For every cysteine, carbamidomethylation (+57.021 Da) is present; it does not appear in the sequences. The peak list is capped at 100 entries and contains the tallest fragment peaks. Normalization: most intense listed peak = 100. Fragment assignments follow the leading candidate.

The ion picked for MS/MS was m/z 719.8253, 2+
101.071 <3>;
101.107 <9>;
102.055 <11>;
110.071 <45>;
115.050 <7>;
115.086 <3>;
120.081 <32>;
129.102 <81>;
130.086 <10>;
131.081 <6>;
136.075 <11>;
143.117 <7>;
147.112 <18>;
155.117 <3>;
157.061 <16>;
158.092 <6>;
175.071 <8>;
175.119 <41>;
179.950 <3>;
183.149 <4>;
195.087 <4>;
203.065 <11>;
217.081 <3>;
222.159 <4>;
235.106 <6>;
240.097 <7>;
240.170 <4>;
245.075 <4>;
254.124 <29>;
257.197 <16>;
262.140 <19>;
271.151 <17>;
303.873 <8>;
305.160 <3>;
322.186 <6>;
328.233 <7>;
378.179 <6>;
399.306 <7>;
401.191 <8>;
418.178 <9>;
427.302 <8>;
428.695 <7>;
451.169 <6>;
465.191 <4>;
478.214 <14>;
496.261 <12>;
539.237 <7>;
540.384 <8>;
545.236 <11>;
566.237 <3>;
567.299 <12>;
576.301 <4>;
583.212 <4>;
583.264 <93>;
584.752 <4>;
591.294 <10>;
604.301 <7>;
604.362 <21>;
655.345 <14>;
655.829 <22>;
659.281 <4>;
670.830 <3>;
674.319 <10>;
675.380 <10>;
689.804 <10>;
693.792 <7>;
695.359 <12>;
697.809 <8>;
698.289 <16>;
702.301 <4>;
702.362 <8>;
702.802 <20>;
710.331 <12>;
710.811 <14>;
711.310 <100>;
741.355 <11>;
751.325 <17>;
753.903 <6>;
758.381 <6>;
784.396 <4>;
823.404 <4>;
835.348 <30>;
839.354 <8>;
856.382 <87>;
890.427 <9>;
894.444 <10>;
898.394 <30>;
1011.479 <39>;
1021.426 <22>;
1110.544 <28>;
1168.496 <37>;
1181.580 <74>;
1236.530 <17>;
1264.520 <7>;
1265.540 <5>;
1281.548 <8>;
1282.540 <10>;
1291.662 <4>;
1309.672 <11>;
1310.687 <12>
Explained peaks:
175.12  y(1)
322.19  y(2)
583.26  y(4)
698.29  y(5)
835.35  y(6)
418.18  y(6)++
1021.43  y(7)
1168.50  y(8)
584.75  y(8)++
271.15  b(2)
604.30  b(4)
741.36  b(5)
856.38  b(6)
428.70  b(6)++
1264.52  b(9)
158.09  y(1)-NH3
305.16  y(2)-NH3
465.19  y(3)-NH3
566.24  y(4)-NH3
254.12  b(2)-NH3
401.19  b(3)-NH3
839.35  b(6)-NH3
576.30  a(4)
1236.53  a(9)
710.81  parent-H2O++
711.31  parent-NH3++
217.08  int DT
110.07  H immonium
120.08  F immonium
Candidate sequences:
1. NRFWHDTCFR [99%]
Modifications: only the fixed ones
Elemental formula: C64H87N21O16S
Mass error: +0.0 ppm
Matched intensity: 45%
Organism: Homo sapiens
Observed mass: 1437.636 Da

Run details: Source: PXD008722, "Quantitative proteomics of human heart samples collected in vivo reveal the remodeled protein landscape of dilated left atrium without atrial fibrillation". The origin of the sample is Homo sapiens. The sample: material: right atrium biopsy; clinical group: mitral valve regurgitation; fraction: 2. The protease here was trypsin. The peptide ions were fragmented by HCD; the mass spectrometer was Q Exactive.